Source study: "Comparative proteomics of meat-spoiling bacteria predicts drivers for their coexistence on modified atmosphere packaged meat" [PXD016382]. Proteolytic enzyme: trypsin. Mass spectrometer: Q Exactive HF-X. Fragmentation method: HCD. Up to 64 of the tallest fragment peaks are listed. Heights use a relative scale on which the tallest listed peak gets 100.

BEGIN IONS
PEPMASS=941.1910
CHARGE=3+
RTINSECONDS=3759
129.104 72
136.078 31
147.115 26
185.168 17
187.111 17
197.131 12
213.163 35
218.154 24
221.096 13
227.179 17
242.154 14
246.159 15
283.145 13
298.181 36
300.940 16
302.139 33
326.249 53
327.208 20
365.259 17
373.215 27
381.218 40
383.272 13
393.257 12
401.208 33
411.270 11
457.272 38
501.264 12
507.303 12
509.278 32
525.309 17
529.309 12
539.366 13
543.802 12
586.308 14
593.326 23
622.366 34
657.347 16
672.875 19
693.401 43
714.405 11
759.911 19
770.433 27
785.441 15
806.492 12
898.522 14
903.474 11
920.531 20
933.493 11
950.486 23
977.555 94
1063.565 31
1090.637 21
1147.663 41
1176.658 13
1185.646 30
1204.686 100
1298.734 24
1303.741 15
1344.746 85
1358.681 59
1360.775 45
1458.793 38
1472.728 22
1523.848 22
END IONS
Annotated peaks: y1 (147.115) | y2 (218.154) | y3 (381.218) | y4 (509.278) | y5 (622.366) | y6 (693.401) | y7 (806.492) | y8 (920.531) | y9 (977.555) | y10 (1090.637) | y11 (1147.663) | y12 (1204.686) | y13 (1303.741) | y14 (1360.775) | y15 (1523.848) | b2 (187.111) | b3 (302.139) | b4 (401.208) | b5 (529.309) | b9^2 (501.264) | b11 (1185.646) | b11^2 (593.326) | b12 (1298.734) | b14^2 (759.911) | y1-H2O (129.104) | a4 (373.215) | YG internal (221.096) | LQ internal (242.154) | PGQ internal (283.145) | VGGL internal (327.208) | PGQW[+3.9949]L internal (586.308) | PGQW[+3.9949]LA internal (657.347) | Y immonium (136.078)
Leading candidate: VSDVKPGQW[+3.9949]LAIYGVGGLGNLALQYAK
Reliability: 85%
Modifications: oxidation to kynurenine on W9 | Elemental formula: C130H205N33O37 | Share of listed intensity explained: 58% | Order not fixed by the main ion series: V1-S2, P6-W9, L10-A11